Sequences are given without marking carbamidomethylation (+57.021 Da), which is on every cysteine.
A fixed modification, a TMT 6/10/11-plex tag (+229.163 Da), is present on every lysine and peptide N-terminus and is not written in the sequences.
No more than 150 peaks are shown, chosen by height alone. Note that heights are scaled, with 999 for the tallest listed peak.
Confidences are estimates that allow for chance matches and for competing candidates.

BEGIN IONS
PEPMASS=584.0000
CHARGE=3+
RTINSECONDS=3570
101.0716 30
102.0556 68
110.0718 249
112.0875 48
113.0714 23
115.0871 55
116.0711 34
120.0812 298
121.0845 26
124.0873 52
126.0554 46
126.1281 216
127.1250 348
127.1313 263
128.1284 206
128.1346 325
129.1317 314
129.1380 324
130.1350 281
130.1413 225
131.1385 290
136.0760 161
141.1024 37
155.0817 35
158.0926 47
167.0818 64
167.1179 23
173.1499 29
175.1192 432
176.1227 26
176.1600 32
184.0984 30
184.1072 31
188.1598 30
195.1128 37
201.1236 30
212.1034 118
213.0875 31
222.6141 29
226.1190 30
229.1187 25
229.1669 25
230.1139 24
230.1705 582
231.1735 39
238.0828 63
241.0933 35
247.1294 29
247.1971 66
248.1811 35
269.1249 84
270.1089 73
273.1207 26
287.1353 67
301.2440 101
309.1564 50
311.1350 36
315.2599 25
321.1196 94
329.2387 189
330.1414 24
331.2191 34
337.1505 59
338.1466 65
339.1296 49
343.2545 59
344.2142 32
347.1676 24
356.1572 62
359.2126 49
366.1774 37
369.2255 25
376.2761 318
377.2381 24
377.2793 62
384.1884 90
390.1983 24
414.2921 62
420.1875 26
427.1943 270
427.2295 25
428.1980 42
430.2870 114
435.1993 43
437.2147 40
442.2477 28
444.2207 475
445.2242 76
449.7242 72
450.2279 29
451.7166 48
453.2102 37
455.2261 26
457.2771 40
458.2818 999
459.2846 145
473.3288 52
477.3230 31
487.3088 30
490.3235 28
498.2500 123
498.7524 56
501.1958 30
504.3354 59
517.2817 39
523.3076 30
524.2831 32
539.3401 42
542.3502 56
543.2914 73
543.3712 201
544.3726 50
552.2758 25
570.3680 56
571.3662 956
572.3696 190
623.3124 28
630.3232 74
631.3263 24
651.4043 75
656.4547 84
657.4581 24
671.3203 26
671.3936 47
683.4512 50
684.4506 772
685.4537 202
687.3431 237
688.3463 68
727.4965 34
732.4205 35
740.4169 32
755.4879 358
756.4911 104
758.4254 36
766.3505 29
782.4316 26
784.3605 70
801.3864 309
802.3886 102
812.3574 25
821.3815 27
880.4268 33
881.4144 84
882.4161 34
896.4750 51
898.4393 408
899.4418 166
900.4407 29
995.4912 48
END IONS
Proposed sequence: VEILAPPNGSVPGDR (fairly high, 90%)
Modifications: only the fixed ones
Calculated mass: 1748.9624 Da
Mass error: +9.0 ppm
Intensity explained: 75%
Cleavages seen: 13 of 14
Taxon: Mus musculus
Precursor neutral mass: 1748.978 Da
Peak identities:
  458.2818 b2
  571.3662 b3
  684.4506 b4
  230.1705 intact tag
  444.2207 y4
  175.1192 y1
  898.4393 y9
  755.4879 b5
  127.1250 reporter
  128.1346 reporter
  129.1380 reporter
  129.1317 reporter
  801.3864 y8
  131.1385 reporter
  130.1350 reporter
  427.1943 y4-NH3
  127.1313 reporter
  687.3431 y7
  130.1413 reporter
  126.1281 reporter
  128.1284 reporter
  685.4537 b4 iso1
  543.3712 a3
  572.3696 b3 iso1
  329.2387 b1
  899.4418 y9 iso1
  459.2846 b2 iso1
  498.2500 y10++
  212.1034 PN internal
  430.2870 a2
  756.4911 b5 iso1
  802.3886 y8 iso1
  301.2440 a1
  881.4144 y9-NH3
  269.1249 PNG internal
  656.4547 a4
  445.2242 y4 iso1
  630.3232 y6
  270.1089 PGD internal
  543.2914 y5
  449.7242 y9++
  784.3605 y8-NH3
  102.0556 Imm-E
  688.3463 y7 iso1
  356.1572 PNGS internal
  498.7524 y10++ iso1
  544.3726 a3 iso1
  309.1564 PPN internal
  112.0875 Imm-R-NH3
  995.4912 y10
  158.0926 y1-NH3
  428.1980 y4-NH3 iso1
  231.1735 intact tag iso1
  195.1128 PP internal
  453.2102 PPNGS internal
  366.1774 PPNG internal
  155.0817 PG internal
  727.4965 a5
  882.4161 y9-NH3 iso1
  880.4268 y9-H2O
  184.1072 PN-CO internal
  900.4407 y9 iso2
  222.6141 y4++
  450.2279 y9++ iso1
  455.2261 PNGSV internal
  176.1227 y1 iso1
  273.1207 y2-NH3
  552.2758 PPNGSV internal
  347.1676 y3
  631.3263 y6 iso1
  330.1414 y3-NH3
  657.4581 a4 iso1
  167.1179 PP-CO internal

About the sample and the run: Biological source: Mus musculus. Sample conditions: material: skeletal muscle. Digestion enzyme: trypsin. The spectra were recorded on Q Exactive HF.